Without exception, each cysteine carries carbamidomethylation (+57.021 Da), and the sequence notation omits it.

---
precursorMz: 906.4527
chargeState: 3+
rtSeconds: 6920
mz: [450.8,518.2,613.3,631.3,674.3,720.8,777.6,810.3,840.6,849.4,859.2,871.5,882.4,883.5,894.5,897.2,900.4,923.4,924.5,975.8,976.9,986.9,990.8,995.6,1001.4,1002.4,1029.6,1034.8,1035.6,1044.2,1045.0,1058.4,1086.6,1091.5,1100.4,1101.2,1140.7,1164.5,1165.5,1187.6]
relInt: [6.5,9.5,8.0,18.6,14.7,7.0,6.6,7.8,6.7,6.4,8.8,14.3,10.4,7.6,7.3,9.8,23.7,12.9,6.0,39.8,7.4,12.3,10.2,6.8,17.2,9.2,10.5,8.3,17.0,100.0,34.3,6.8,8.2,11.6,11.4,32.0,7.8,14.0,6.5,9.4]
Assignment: ATDMVIPGN[+0.9840]GKLELIYTPEGGQEQR, moderate, 75%; else other, very low, 25%
Observed mass: 2716.336 Da
Annotation: 674.3 -> y6, 1001.4 -> y9, 1164.5 -> y10, 995.6 -> y18²⁺, 1044.2 -> y19²⁺, 1100.4 -> y20²⁺, 518.2 -> b5, 631.3 -> b6, 720.8 -> b14²⁺, 777.6 -> b15²⁺, 859.2 -> b16²⁺, 1091.5 -> y20-H2O²⁺, 613.3 -> b6-H2O, 882.4 -> b9-H2O or y8-H2O, 900.4 -> y8 or b9, 1002.4 -> y9+i, 1165.5 -> y10+i

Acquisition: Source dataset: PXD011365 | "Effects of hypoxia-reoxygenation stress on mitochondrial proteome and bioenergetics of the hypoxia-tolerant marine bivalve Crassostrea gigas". Sample origin: Magallana gigas. Digestion of the proteins employed trypsin. Fragmentation mode: CID. Fragments were measured at unit resolution, so match them within 0.5 m/z.